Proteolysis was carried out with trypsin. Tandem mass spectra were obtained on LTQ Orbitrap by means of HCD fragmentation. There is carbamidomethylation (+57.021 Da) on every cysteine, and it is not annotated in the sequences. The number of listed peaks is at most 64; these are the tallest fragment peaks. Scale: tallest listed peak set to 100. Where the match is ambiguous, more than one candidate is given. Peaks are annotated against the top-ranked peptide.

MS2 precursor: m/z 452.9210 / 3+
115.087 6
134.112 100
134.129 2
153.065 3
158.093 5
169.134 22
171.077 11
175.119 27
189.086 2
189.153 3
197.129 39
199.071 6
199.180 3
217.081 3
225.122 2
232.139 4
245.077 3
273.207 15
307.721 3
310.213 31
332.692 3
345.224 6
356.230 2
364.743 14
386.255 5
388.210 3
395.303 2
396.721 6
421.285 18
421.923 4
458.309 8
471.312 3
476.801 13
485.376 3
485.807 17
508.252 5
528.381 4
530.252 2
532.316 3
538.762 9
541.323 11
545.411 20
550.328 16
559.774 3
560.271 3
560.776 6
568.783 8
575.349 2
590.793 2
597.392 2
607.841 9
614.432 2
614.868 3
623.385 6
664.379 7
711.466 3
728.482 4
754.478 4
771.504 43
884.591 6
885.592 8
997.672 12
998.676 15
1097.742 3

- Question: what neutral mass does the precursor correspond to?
  M = (m/z − 1.00728) × 3 = 1355.741 Da.

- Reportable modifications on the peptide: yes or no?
  Yes. Modification list: dimethylation on the N-terminus and dimethylation on K7.

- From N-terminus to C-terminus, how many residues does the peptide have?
  It contains 11 residues.

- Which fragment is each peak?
  175.12 y1 +R | 232.14 y2 +G | 345.22 y3 +L | 458.31 y4 +L | 614.43 y5 +K[Dimethyl] | 307.72 y5²⁺ | 728.48 y6 +N | 364.74 y6²⁺ | 421.29 y7²⁺ +L | 485.81 y8²⁺ +E | 550.33 y9²⁺ +E | 607.84 y10²⁺ +D | 158.09 y1-NH3 | 356.23 y6-NH3²⁺ | 476.80 y8-H2O²⁺ | 541.32 y9-H2O²⁺ | 115.09 a1

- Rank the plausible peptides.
  #1 [Dimethyl]-NDEELNK[Dimethyl]LLGR, very likely, 90%

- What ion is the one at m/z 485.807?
  At m/z 485.807 the ion is y8²⁺, which denotes the last 8 residues (ELNKLLGR), charge 2+.

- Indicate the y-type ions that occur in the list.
  y1, y2, y3, y4, y5, y6, y7, y8, y9 and y10.

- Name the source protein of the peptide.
  Histone H2A type 1-B (H2ac4, C0HKE1), residues 90 to 100; the same sequence is also encoded elsewhere (other genes: 6).

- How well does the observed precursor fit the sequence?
  That is an error of +0.2 ppm, since the calculated m/z is 452.9209.